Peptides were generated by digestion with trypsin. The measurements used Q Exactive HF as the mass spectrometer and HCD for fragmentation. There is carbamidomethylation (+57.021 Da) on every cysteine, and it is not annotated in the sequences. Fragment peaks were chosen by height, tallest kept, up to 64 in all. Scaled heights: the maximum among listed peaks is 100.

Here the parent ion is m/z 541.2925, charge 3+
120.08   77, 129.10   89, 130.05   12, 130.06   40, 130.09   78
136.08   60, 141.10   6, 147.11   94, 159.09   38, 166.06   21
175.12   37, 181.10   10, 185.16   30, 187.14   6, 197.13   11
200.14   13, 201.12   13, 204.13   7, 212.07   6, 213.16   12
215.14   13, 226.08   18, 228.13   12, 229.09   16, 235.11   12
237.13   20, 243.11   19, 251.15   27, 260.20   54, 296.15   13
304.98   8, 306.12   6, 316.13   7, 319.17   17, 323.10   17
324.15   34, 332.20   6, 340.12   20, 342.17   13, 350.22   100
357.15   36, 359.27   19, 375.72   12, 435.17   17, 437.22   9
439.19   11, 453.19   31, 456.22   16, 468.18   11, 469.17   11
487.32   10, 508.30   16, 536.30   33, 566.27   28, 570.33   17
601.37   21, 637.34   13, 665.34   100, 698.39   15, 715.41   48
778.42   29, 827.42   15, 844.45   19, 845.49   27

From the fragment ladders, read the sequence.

Precursor neutral mass is 1620.856 Da (m/z 541.2925, charge state 3+).

y series from the C-terminal end, starting value H2O + H+ (19.018):
y1 147.11: +128.09 = K
y2 260.20: +113.09 = L/I
y3 359.27: +99.07 = V
y4 487.32: +128.05 = Q
y5 601.37: +114.05 = N
y6 715.41: +114.04 = N
y7 844.45: +129.04 = E
Remaining mass between the last y ion and MH+: 777.41 = a gap (residues unknown)

b ladder (N-terminus first), start = proton (1.007):
b2 213.16: +212.15 = perhaps L/I + V (order unknown)
b3 350.22: +137.06 = H
b4 536.30: +186.08 = W
b5 665.34: +129.04 = E
b6 778.42: +113.08 = L/I

From these steps alone: [gap 212.15]HWELENNQVLK. I and L are not distinguished.

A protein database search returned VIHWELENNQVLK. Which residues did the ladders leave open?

VI accounts for the 212.15 gap (calc. 212.152).
The peptide's calculated mass is 1620.862 Da.

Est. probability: 0.99
Labelled peaks: 147.11 (y1+) | 260.20 (y2+) | 359.27 (y3+) | 487.32 (y4+) | 601.37 (y5+) | 715.41 (y6+) | 844.45 (y7+) | 213.16 (b2+) | 350.22 (b3+) | 536.30 (b4+) | 665.34 (b5+) | 778.42 (b6+) | 129.10 (y1-H2O+) | 130.09 (y1-NH3+) | 827.42 (y7-NH3+) | 332.20 (b3-H2O+) | 185.16 (a2+) | 508.30 (a4+) | 637.34 (a5+) | 200.14 (internal QV-CO) | 228.13 (internal QV) | 229.09 (internal NN) | 243.11 (internal NQ) | 251.15 (internal IH) | 296.15 (internal HW-CO) | 316.13 (internal WE) | 324.15 (internal HW) | 342.17 (internal NQV) | 357.15 (internal NNQ) | 435.17 (internal HWE-H2O) | 453.19 (internal HWE) | 456.22 (internal NNQV) | 566.27 (internal IHWE) | 159.09 (imm. W)